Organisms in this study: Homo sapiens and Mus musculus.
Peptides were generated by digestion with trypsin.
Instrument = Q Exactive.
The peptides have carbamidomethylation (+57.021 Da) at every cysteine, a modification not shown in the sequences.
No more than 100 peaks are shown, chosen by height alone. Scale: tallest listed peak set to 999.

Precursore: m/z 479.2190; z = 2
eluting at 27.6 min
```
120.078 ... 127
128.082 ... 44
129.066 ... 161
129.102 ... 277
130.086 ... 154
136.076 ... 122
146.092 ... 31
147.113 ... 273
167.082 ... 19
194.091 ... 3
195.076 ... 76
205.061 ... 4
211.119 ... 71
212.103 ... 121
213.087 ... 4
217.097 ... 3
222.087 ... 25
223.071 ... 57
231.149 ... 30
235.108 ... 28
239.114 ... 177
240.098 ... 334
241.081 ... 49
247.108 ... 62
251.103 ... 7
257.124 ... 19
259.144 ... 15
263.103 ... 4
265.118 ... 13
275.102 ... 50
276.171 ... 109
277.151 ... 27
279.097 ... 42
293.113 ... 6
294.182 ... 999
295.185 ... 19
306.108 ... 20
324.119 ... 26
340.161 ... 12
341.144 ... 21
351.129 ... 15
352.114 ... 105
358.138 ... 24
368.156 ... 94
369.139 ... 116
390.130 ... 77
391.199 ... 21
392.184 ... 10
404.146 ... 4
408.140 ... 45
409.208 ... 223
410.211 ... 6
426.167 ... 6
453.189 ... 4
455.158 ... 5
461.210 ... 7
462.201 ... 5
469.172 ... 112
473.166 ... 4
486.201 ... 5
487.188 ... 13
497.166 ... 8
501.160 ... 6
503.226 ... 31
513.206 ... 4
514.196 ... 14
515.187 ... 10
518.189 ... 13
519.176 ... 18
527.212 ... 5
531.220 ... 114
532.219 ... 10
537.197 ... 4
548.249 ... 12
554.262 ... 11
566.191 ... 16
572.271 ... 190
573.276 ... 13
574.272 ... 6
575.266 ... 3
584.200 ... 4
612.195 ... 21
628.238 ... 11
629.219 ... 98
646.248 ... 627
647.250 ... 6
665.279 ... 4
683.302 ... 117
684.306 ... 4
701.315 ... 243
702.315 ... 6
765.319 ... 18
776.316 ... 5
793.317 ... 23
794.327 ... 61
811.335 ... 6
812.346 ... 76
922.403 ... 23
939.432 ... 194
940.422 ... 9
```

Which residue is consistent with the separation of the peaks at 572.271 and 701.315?
Observed difference: 129.044. Matching residue: glutamate (E). Residue mass: 129.043.

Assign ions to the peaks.
147.113 [y1]; 294.182 [y2]; 409.208 [y3]; 572.271 [y4]; 701.315 [y5]; 257.124 [b2]; 129.102 [y1-H2O]; 130.086 [y1-NH3]; 276.171 [y2-H2O]; 391.199 [y3-H2O]; 392.184 [y3-NH3]; 554.262 [y4-H2O]; 683.302 [y5-H2O]; 812.346 [y6-NH3]; 239.114 [b2-H2O]; 240.098 [b2-NH3]; 368.156 [b3-H2O]; 369.139 [b3-NH3]; 531.220 [b4-H2O]; 646.248 [b5-H2O]; 793.317 [b6-H2O]; 235.108 [internal DF-CO]; 251.103 [internal YD-CO]; 263.103 [internal DF]; 265.118 [internal EY-CO]; 275.102 [internal EY-H2O]; 279.097 [internal YD]; 293.113 [internal EY]; 390.130 [internal EYD-H2O]; 408.140 [internal EYD]; 426.167 [internal YDF]; 136.076 [Imm-Y]; 295.185 [y2 iso1]; 410.211 [y3 iso1]; 532.219 [b4-H2O iso1]; 573.276 [y4 iso1]; 647.250 [b5-H2O iso1]; 684.306 [y5-H2O iso1]; 702.315 [y5 iso1]

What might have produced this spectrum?
QQEYDFK
Conf.: almost certain, 99%

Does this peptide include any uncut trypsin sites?
None.

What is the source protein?
Lamin-B2 (LMNB2, Q03252, Homo sapiens), residues 249 to 255 (other genes whose proteins hold it: 1).

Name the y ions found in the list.
y1, y2, y3, y4 and y5.

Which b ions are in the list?
b2.